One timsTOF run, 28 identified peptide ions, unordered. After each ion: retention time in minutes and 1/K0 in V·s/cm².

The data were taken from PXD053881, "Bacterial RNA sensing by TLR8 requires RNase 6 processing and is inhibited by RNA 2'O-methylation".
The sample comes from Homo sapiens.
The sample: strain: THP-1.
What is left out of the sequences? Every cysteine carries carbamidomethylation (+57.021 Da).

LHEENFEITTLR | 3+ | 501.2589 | 47.9 min | 0.800
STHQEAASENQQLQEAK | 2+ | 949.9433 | 7.8 min | 1.084
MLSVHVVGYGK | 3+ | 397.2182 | 37.5 min | 0.781
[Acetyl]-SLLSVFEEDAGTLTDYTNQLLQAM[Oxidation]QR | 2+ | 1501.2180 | 94.3 min | 1.421
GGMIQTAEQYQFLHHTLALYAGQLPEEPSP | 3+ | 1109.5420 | 86.1 min | 1.055
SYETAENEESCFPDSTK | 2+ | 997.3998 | 33.2 min | 1.082
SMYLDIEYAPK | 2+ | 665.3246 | 64.4 min | 1.007
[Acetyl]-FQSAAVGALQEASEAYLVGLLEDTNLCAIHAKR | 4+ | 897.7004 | 92.2 min | 1.090
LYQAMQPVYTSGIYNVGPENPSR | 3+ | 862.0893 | 70.1 min | 0.957
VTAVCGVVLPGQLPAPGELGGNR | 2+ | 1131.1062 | 78.0 min | 1.228
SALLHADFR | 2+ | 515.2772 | 29.9 min | 0.861
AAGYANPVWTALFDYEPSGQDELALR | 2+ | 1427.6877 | 91.9 min | 1.400
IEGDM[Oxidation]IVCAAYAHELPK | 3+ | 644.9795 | 58.7 min | 0.915
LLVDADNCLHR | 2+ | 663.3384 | 33.0 min | 0.992
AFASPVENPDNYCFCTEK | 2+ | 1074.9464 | 61.5 min | 1.165
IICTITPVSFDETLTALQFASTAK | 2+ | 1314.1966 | 91.8 min | 1.366
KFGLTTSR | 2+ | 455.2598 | 11.4 min | 0.806
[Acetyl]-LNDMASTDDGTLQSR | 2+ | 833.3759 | 40.5 min | 1.037
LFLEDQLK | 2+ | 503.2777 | 6.6 min | 0.849
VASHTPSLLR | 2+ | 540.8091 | 16.0 min | 0.867
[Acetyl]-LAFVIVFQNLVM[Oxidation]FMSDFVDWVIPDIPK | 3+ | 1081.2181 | 77.4 min | 1.212
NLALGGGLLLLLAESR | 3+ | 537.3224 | 93.2 min | 0.878
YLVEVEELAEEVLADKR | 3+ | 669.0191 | 88.7 min | 0.922
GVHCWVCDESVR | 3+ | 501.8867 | 27.0 min | 0.799
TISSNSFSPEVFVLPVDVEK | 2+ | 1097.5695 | 86.2 min | 1.224
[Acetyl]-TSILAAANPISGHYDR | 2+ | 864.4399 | 63.4 min | 1.124
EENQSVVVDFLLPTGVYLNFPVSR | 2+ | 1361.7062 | 94.9 min | 1.376
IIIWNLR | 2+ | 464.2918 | 67.3 min | 0.813